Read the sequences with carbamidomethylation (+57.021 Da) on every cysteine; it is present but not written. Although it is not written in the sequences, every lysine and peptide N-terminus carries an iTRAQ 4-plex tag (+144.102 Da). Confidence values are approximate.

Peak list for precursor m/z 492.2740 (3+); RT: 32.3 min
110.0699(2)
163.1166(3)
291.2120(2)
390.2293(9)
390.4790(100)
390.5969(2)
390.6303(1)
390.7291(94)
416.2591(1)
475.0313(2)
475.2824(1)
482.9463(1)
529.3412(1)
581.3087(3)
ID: VTAIHIDPATHR 0.90
Mods: only the fixed ones
Chemical formula: C62[13C]3H107N20[15N]O18
Monoisotopic mass: 1473.8174 Da
Precursor error: -11.7 ppm
Intensity explained: 3%
Backbone bonds with an ion: 3 of 11
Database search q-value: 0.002
From protein: Fatty acid synthase (FASN, P49327)
Location: 1052-1063
Neutral mass: 1473.800 Da
Fragment annotation:
110.0699,immonium H
416.2591,b3
529.3412,b4
581.3087,y5

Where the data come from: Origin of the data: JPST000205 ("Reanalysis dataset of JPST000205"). Biological source: Homo sapiens. Sample conditions: strain: HCT116; material: cells; health: colorectal cancer; itraq mix: metastatic clone (116, 117) vs non-metastatic parent clone (114, 115). Proteins were subjected to digestion with trypsin. Instrument for these spectra: LTQ Orbitrap Velos.